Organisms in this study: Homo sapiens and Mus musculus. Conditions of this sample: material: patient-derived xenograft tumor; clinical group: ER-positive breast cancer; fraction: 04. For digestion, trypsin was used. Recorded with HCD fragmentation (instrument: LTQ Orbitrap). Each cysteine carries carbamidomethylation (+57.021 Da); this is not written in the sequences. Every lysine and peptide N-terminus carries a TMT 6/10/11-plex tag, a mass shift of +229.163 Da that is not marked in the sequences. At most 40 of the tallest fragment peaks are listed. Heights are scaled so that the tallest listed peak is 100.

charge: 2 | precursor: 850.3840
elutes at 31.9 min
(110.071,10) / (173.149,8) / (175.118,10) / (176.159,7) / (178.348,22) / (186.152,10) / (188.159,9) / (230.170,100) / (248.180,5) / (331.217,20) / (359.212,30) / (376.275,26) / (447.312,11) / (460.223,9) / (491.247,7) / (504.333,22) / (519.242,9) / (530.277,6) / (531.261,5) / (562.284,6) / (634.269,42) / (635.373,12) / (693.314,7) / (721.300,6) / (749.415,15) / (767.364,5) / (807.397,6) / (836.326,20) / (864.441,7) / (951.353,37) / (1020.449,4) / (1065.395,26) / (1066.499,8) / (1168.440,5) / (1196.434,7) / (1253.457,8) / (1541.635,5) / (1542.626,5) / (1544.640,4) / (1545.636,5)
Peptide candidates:
#1 ECDSDDNMGAK (0.99)
Mods: only the fixed ones
From protein: E3 SUMO-protein ligase ZNF451 (ZNF451, Q9Y4E5)
Residues: 1024-1034
Species: Homo sapiens
Order taken from the database: none
Fragment assignments: {"230.170": "tag ion", "331.217": "a_1", "359.212": "b_1", "376.275": "y_1", "447.312": "y_2", "491.247": "a_2", "504.333": "y_3", "519.242": "b_2", "634.269": "b_3", "635.373": "y_4", "721.300": "b_4", "749.415": "y_5", "836.326": "b_5", "864.441": "y_6", "951.353": "b_6", "1065.395": "b_7", "1066.499": "y_8", "1168.440": "a_8", "1196.434": "b_8", "1253.457": "b_9"}